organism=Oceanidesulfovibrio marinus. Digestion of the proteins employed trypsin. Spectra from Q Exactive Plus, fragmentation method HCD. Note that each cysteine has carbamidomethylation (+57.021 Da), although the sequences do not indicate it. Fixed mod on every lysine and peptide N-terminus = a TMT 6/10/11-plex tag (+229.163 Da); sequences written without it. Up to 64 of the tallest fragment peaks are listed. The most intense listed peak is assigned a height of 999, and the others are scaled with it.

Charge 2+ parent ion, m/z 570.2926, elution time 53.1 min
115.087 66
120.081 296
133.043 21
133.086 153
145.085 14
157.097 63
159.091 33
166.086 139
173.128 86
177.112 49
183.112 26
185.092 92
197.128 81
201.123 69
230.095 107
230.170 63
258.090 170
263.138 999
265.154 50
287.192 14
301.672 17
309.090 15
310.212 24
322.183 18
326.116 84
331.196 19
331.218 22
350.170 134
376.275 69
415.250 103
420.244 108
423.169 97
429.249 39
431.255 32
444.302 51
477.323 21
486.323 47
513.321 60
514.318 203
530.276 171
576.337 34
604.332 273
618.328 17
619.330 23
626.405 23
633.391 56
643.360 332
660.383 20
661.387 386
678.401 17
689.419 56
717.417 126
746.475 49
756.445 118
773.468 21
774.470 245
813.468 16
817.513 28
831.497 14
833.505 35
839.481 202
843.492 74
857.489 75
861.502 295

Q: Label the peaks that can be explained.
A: 166.086 [y1] | 326.116 [y2] | 423.169 [y3] | 331.218 [b1] | 444.302 [b2] | 604.332 [b3] | 717.417 [b4] | 576.337 [a3] | 689.419 [a4] | 120.081 [Imm-F] | 133.043 [Imm-C(cam)] | 230.170 [whole tag]

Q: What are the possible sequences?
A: TLCIPCF
Certainty: 0.99

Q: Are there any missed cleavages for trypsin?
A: Missed cleavages: none.

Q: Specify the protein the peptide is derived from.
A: Formylmethanofuran dehydrogenase (DQK91_11175, A0A6P1ZH80), residues 190 to 196.

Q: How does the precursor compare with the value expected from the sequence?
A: The m/z calculates to 570.2932, so the error is -1.0 ppm.